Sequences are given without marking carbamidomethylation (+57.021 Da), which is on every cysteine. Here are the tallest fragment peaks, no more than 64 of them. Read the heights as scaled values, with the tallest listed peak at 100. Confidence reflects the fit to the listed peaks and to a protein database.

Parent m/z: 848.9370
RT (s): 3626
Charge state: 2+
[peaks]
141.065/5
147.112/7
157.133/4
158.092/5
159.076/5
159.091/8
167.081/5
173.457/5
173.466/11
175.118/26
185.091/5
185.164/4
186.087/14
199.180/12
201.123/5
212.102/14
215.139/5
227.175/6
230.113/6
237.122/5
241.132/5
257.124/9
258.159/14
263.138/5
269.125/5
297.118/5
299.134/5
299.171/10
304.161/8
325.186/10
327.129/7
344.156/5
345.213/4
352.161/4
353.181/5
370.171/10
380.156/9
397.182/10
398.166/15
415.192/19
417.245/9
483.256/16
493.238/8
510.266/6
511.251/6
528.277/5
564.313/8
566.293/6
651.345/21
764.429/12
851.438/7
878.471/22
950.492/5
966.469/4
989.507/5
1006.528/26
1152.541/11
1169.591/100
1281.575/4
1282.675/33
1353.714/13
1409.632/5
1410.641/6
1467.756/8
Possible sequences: no reliable match

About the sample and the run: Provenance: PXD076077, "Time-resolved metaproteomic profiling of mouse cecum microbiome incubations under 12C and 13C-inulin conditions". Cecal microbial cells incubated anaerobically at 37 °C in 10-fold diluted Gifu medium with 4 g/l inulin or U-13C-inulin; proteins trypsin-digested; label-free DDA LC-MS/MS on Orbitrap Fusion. Protein cleavage by trypsin. Instrument: Orbitrap Fusion, HCD.